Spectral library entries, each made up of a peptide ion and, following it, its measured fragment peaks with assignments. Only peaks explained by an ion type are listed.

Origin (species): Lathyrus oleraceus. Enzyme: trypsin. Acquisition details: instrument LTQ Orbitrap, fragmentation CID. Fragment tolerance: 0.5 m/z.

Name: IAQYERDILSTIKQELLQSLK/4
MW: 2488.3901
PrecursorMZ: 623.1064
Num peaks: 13
438.71 100 b7^2
495.24 126 b8^2 or y13-H2O^3
577.24 138 y15^3 or a5
588.41 137 y5
595.25 162 b10^2
605.34 212 b5
650.84 92 y11^2
694.63 420 y12^2
726.70 303 y18^3
769.39 999 y19^3
792.77 347 y20^3
895.16 183 b15^2
989.53 113 b8
Assignment confidence: 99%